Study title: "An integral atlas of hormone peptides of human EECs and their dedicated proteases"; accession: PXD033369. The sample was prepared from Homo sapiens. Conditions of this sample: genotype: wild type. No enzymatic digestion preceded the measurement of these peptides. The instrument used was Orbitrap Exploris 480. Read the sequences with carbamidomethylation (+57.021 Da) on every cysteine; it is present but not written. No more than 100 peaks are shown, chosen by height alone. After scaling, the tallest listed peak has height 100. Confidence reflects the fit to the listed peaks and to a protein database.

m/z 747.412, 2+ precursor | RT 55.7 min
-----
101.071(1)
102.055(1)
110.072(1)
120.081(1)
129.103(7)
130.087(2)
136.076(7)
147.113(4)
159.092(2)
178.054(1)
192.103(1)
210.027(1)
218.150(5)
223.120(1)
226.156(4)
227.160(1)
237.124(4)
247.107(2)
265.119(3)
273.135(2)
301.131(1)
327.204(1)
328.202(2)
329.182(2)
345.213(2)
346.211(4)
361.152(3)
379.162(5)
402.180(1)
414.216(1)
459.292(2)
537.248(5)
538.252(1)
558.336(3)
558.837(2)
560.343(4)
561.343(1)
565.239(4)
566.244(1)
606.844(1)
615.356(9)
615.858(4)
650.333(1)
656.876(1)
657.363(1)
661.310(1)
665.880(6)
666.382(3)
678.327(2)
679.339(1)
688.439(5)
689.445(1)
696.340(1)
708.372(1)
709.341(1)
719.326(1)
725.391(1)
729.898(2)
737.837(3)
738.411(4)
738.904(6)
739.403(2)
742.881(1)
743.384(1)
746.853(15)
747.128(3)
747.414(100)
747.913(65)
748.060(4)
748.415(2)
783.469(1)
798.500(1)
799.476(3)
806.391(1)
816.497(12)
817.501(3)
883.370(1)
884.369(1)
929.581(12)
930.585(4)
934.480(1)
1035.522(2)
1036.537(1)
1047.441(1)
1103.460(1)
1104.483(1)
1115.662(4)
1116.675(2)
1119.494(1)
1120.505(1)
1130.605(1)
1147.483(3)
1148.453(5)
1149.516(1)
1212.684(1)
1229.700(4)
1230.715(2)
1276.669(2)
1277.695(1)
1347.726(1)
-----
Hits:
  YTNWIQKTIQAK: 0.99
Molecular formula: C69H108N18O19
Calculated monoisotopic mass: 1492.8038 Da
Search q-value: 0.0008
From protein: Kallikrein-6 (KLK6, Q92876)
Order not fixed by the main ion series: none
Matched peaks:
| m/z | ion |
|---|---|
| 101.071 | imm(Q) |
| 129.103 | y1-18 |
| 130.087 | y1-17 |
| 136.076 | imm(Y) |
| 147.113 | y1 |
| 159.092 | imm(W) |
| 218.150 | y2 |
| 237.124 | a2 |
| 247.107 | b2-18 |
| 265.119 | b2 |
| 273.135 | int(NW-28) |
| 301.131 | int(NW) |
| 328.202 | y3-18 |
| 329.182 | y3-17 |
| 346.211 | y3 |
| 361.152 | b3-18 |
| 379.162 | b3 |
| 402.180 | int(TNW) |
| 414.216 | int(NWI) |
| 459.292 | y4 |
| 537.248 | a4 |
| 538.252 | a4 isotope |
| 558.336 | y9^2+ |
| 558.837 | y9^2+ isotope |
| 560.343 | y5 |
| 561.343 | y5 isotope |
| 565.239 | b4 |
| 566.244 | b4 isotope |
| 606.844 | y10-17^2+ |
| 615.356 | y10^2+ |
| 615.858 | y10^2+ isotope |
| 650.333 | a5 |
| 656.876 | y11-18^2+ |
| 657.363 | y11-17^2+ |
| 665.880 | y11^2+ |
| 666.382 | y11^2+ isotope |
| 678.327 | b5 |
| 688.439 | y6 |
| 689.445 | y6 isotope |
| 738.411 | precursor-18^2+ |
| 738.904 | precursor-17^2+ |
| 739.403 | precursor-17^2+ isotope |
| 747.414 | precursor^2+ |
| 747.913 | precursor^2+ isotope |
| 748.415 | precursor^2+ 2nd isotope |
| 799.476 | y7-17 |
| 806.391 | b6 |
| 816.497 | y7 |
| 817.501 | y7 isotope |
| 929.581 | y8 |
| 930.585 | y8 isotope |
| 934.480 | b7 |
| 1035.522 | b8 |
| 1115.662 | y9 |
| 1116.675 | y9 isotope |
| 1130.605 | b9-18 |
| 1212.684 | y10-17 |
| 1229.700 | y10 |
| 1276.669 | b10 |
| 1347.726 | b11 |